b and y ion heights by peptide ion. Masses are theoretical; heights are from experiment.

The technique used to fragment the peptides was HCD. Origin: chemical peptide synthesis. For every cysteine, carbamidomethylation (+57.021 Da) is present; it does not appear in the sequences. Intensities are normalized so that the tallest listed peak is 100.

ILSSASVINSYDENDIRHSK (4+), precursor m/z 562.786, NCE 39
147.113 100 y1
227.175 50 b2
234.145 34 y2
320.698 18 y5++
371.204 26 y3
435.233 19 y7++
499.754 37 y8++
527.305 43 y4
557.268 50 y9++
559.309 18 b6
638.799 25 y10++
640.389 58 y5
682.315 49 y11++
739.337 63 y12++
755.416 18 y6
795.879 19 y13++
869.459 26 y7
998.501 27 y8
1113.528 28 y9

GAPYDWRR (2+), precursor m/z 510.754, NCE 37
129.066 9 b2
175.119 47 y1
226.119 5 b3
316.667 6 y4++
331.220 2 y2
398.198 5 y5++
446.725 100 y6++
482.243 9 y7++
504.209 1 b5
517.299 17 y3
632.326 6 y4
795.390 6 y5
846.389 3 b7
892.442 5 y6

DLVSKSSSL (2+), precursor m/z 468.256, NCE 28
132.102 8 y1
219.134 6 y2
229.118 73 b2
306.166 1 y3
328.187 7 b3
354.200 6 y7++
393.198 2 y4
410.742 1 y8++
415.219 2 b4
521.293 13 y5
543.314 1 b5
608.325 94 y6
630.346 1 b6
707.393 100 y7
717.378 1 b7
804.410 2 b8